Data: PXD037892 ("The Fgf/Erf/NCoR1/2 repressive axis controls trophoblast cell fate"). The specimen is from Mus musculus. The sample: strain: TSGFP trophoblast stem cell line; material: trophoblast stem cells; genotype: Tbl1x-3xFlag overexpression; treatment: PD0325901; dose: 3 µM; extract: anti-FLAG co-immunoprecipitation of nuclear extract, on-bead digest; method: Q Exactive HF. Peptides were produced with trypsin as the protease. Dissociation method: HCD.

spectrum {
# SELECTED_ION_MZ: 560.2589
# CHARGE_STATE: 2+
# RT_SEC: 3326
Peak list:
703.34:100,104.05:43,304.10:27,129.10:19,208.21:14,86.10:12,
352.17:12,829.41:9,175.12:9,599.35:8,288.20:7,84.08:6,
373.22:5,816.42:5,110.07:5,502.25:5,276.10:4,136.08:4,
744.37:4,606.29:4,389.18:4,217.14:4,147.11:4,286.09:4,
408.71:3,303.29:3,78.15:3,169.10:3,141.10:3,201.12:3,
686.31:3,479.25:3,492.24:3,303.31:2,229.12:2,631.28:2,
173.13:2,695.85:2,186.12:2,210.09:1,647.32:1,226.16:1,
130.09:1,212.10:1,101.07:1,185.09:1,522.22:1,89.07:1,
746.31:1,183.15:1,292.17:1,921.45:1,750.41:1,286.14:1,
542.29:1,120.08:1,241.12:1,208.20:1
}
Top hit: GDMLPNSTER, near certain
Monoisotopic mass: 1118.5026 Da
Precursor mass error: +0.6 ppm
Bond coverage: 5 of 9
Neutral mass: 1118.503 Da
Peptide ends: one end was not made by the enzyme
Order not fixed by the main ion series: G1-M3, S7-E9
Fragment annotation: y1 175.12; y4 492.24; y5 606.29; y6 703.34; y6++ 352.17; y7 816.42; y7++ 408.71; b3 304.10; y6-NH3 686.31; b3-H2O 286.09; a3 276.10; int PN 212.10; L/I immonium 86.10; M immonium 104.05